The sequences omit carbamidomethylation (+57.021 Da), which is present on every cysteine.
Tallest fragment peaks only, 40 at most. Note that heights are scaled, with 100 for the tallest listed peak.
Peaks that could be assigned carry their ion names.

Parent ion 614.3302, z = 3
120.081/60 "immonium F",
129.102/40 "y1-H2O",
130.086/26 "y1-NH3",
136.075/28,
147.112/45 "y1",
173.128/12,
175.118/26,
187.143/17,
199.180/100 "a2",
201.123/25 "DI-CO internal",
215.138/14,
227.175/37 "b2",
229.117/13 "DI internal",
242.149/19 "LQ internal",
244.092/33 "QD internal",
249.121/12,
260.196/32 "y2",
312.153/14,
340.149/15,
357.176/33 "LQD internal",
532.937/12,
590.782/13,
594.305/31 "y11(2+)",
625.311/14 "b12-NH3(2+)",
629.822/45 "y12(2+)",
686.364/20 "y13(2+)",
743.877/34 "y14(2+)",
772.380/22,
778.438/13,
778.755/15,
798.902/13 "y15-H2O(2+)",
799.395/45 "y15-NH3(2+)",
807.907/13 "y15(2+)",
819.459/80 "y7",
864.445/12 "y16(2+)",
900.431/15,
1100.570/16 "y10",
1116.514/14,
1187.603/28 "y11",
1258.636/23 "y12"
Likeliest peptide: ILQDIASGSHPFSQ[+0.9840]VLK (99%)
Molecular formula: C83H133N21O26 | Matched intensity: 78% | Bonds covered: 10 of 16 | Source protein: NADH-ubiquinone oxidoreductase 75 kDa subunit, mitochondrial (NDUFS1, P28331) | Stretches of unproven order: G8-H10, P11-V15

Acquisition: Sampled organism(s): Homo sapiens. Sample conditions: run type: fraction series; strain: HEK293; material: cells; dose: 1 mg peptide; fraction: 04. The proteins underwent trypsin digestion. Fragmented by HCD.